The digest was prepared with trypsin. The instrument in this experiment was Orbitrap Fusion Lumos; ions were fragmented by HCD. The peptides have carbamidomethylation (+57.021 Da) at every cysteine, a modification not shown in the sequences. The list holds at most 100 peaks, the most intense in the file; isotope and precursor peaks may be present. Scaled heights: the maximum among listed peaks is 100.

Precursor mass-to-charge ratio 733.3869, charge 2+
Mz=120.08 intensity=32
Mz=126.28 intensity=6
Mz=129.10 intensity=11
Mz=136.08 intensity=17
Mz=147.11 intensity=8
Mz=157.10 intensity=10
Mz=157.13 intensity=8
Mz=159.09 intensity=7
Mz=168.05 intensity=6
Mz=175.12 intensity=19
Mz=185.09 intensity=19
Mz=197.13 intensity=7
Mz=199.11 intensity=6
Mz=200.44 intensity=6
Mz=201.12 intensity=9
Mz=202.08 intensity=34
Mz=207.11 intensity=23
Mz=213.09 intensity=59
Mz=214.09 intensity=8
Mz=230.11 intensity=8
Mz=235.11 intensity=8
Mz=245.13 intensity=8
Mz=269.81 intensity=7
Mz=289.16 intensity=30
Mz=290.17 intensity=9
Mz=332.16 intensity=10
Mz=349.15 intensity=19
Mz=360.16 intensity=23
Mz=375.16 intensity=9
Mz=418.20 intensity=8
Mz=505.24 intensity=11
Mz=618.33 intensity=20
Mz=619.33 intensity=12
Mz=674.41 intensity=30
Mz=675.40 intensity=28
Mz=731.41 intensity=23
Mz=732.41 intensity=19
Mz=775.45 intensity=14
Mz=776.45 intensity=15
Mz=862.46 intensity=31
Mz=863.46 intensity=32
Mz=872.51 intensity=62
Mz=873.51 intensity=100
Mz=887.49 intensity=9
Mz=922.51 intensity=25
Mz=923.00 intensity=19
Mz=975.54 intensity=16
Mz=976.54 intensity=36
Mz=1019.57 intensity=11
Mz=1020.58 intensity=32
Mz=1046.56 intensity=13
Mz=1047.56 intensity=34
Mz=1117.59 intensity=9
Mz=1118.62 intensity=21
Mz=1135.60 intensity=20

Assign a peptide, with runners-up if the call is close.
#1 SNFAALMLITDNR - confident

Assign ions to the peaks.
ion	m/z
imm. F	120.08
y1	175.12
b2	202.08
y2	289.16
y2 isotope	290.17
b3	349.15
y4	505.24
y5	618.33
y5 isotope	619.33
y6	731.41
y6 isotope	732.41
y7	862.46
y7 isotope	863.46
y8	975.54
y9	1046.56
y10	1117.59

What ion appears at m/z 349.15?
mz=349.15; ion=b3; description=the first 3 residues (SNF), charge 1+

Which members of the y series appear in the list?
y1, y2, y4, y5, y6, y7, y8, y9 and y10.

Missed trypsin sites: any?
No site was missed.

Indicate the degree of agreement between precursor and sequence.
+13.5 ppm, based on a calculated m/z of 733.3770.